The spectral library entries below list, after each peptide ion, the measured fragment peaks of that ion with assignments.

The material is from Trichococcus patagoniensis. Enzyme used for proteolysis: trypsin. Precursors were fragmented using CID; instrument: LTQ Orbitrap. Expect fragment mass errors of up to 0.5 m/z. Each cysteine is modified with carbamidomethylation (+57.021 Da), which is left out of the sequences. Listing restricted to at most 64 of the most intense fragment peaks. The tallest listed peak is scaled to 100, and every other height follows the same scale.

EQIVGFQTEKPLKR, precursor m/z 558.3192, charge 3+
886.20	4
873.55	2
865.43	2
828.30	3
774.52	2
773.50	4
758.50	2
757.60	6
751.95	6
743.32	2
741.76	3
728.80	4
708.64	21 (y12++)
707.99	2
705.12	2
698.34	3
695.48	4
694.74	17
686.61	2
659.60	4
656.06	3
652.00	47 (y11++)
641.92	6
626.23	2
621.82	3
621.13	2
604.11	2
602.99	6
602.25	100 (y10++)
592.60	5
573.87	5 (y9++)
569.30	2
549.82	2
548.95	9
546.87	11
545.63	14
544.65	3
543.43	10
540.24	3
536.00	2
531.31	2
529.51	2
517.76	2
509.16	6
500.34	3
489.22	3
472.57	3
470.00	2
463.37	2
453.10	2
451.79	13
443.70	3
423.93	4
423.25	6
416.28	5 (y3)
352.91	13
352.27	4
324.86	2
303.45	2
285.15	3
284.46	2
240.14	2
221.03	2
175.15	3 (y1)
Conf.: 0.99

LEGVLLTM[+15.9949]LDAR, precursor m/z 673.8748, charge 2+
1142.97	17
1133.36	43
1104.51	32 (y10)
1101.39	56 (b10)
1066.20	27
968.43	26 (b9-H2O)
953.33	19
948.38	59 (y8)
921.74	11
905.96	12
834.93	60
824.30	20
819.10	15
809.38	16
791.30	12
758.60	12
722.33	71 (y6)
716.14	15
715.51	17
664.81	51 (p-H2O++)
663.97	11
662.62	19
661.56	24
656.58	29
655.43	100
651.20	27
647.28	17
642.64	10
639.32	15
638.05	11
629.67	17
625.22	48 (b6)
609.08	13
595.59	20
591.37	11
590.60	27
588.25	10
582.77	31
581.50	17
567.65	17
566.74	15
549.58	12
526.46	19
512.29	14 (b5)
499.20	10
491.48	10
489.17	10
484.24	10 (a5)
481.98	10
474.32	14 (y4)
453.03	11
446.82	18
399.67	14
398.68	19
396.99	10
392.91	12
370.97	14
360.96	15 (y3)
352.79	18
342.67	14
304.11	13
299.86	13 (b3)
246.28	26 (y2)
212.95	11
Conf.: 0.99

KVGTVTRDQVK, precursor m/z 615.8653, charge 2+
1112.65	10
1102.42	8
1084.60	7
1066.54	9
1004.65	8 (y9 isotope)
1003.83	26 (y9)
1003.18	11
985.43	10
953.82	6
876.60	7
875.43	13
858.21	13 (b8 isotope)
857.38	46 (b8)
850.21	10
845.57	14 (y7)
840.61	9 (b8-NH3)
837.56	11
829.63	7 (a8)
828.27	9
815.16	8
809.15	7
791.92	6
787.30	6
781.82	9
760.53	8
746.20	12
743.70	34
742.71	19 (b7)
728.45	26
721.27	16
720.43	15
707.29	9
667.17	7
630.72	8
613.37	6
607.71	18
607.06	100 (p-H2O++)
604.87	37
604.04	57
601.57	18
600.73	29
598.35	29
593.63	12
589.72	14
586.70	11
572.11	13
552.51	26
551.82	73 (y10++)
545.34	7
543.50	27
542.89	34 (b10++ or y10-H2O++)
529.03	16
524.29	7
518.01	16
514.85	6
508.78	6
502.37	24 (y9++)
492.59	7
442.21	6
398.16	7
374.21	9
358.18	7
356.52	11
355.81	8
Conf.: 0.99